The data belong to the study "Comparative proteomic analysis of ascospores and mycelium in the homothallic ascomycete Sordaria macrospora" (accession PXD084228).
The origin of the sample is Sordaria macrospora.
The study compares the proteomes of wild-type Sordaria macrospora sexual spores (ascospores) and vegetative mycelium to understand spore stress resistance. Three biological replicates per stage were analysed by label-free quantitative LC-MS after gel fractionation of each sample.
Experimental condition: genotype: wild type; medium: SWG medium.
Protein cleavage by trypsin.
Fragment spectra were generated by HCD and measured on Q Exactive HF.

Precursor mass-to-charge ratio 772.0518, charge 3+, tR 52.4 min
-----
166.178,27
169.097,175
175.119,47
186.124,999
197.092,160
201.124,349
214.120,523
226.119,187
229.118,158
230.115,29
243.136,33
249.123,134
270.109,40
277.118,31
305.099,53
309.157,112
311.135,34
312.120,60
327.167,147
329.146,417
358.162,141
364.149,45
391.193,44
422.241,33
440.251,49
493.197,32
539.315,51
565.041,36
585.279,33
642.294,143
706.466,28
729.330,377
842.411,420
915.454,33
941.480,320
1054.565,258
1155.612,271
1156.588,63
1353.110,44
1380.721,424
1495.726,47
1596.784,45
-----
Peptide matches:
* NVDIEFTDPQTLVISGH(+57.02)SER (confidence 85%)
Modified residues: carbamidomethylation on H17
Chemical formula: C99H156N28O36
Theoretical neutral mass: 2313.1237 Da
Precursor error: +4.3 ppm
Matched intensity: 91%
Cleavages seen: 13 of 19
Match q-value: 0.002
Source protein: SHSP domain-containing protein (SMACR_09240, A0A8S8ZPG0)
Protein positions: 84-103
Taxon: Sordaria macrospora
Measured neutral mass: 2313.134 Da
Marked peaks:
-----
166.178,27 "?"
169.097,175 "?"
175.119,47 "y1+"
186.124,999 "a2+"
197.092,160 "b2-NH3+"
201.124,349 "internal-IS"
214.120,523 "b2+"
226.119,187 "internal-PQ"
229.118,158 "internal-DI"
230.115,29 "internal-QT"
243.136,33 "internal-IE"
249.123,134 "internal-FT"
270.109,40 "?"
277.118,31 "internal-EF"
305.099,53 "?"
309.157,112 "internal-PQT-H2O"
311.135,34 "b3-H2O+"
312.120,60 "b3-NH3+"
327.167,147 "internal-PQT"
329.146,417 "b3+"
358.162,141 "internal-DIE"
364.149,45 "internal-FTD"
391.193,44 "y3+"
422.241,33 "?"
440.251,49 "internal-PQTL"
493.197,32 "internal-EFTD"
539.315,51 "internal-PQTLV"
565.041,36 "?"
585.279,33 "y4+"
642.294,143 "y5+"
706.466,28 "?"
729.330,377 "y6+"
842.411,420 "y7+"
915.454,33 "?"
941.480,320 "y8+"
1054.565,258 "y9+"
1155.612,271 "y10+"
1156.588,63 "?"
1353.110,44 "?"
1380.721,424 "y12+"
1495.726,47 "?"
1596.784,45 "y14+"
-----